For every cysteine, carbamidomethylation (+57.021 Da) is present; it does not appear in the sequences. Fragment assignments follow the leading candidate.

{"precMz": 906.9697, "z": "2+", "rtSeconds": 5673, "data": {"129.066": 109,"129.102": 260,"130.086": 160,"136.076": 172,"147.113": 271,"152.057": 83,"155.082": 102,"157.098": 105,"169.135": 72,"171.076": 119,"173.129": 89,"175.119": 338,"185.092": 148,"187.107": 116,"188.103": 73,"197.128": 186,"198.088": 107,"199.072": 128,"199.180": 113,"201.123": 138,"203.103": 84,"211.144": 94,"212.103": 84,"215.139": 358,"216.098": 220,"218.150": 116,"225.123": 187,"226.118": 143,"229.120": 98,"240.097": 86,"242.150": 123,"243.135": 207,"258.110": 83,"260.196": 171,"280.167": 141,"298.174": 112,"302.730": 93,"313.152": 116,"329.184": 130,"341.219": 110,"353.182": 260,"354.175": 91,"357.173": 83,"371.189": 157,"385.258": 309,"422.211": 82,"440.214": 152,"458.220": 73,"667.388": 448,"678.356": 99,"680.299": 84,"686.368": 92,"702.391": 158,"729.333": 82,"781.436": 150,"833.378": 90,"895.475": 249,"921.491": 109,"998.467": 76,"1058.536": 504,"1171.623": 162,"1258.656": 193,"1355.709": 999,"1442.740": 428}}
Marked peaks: 1355.709 -> y12, 1058.536 -> y9, 667.388 -> y6, 1442.740 -> y13, 215.139 -> a2, 175.119 -> y1, 385.258 -> y3, 353.182 -> b3-H2O, 895.475 -> y8, 216.098 -> int QS, 243.135 -> b2, 1258.656 -> y11, 225.123 -> b2-H2O, 136.076 -> imm Y, 1171.623 -> y10, 371.189 -> b3, 440.214 -> b4-H2O, 781.436 -> y7, 185.092 -> int SP, 280.167 -> int PSI-H2O, 201.123 -> int SI, 329.184 -> int LQS, 242.150 -> int LQ, 313.152 -> int QSP, 298.174 -> int PSI, 198.088 -> int QS-H2O, 157.098 -> int SP-CO, 678.356 -> y12(2+), 211.144 -> int PI, 173.129 -> int SI-CO, 212.103 -> int NP, 188.103 -> int QS-CO, 458.220 -> b4
Best hit: ELQSPSIYNNPNAPIR - almost certain, 99%
Mods: none
Molecular formula: C79H125N23O26
Calculated monoisotopic mass: 1811.9166 Da
Mass error: +4.5 ppm
Backbone bonds with an ion: 11 of 15
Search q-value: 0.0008
Protein: 39S ribosomal protein L1, mitochondrial (mrpl-1, Q7KPW7)
Protein's organism: Caenorhabditis elegans
Neutral mass: 1811.925 Da

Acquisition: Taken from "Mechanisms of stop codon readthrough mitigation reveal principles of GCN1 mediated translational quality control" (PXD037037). The study covers Caenorhabditis elegans and Homo sapiens. Digestion of the proteins employed trypsin. How were the spectra acquired? On Q Exactive HF, using HCD.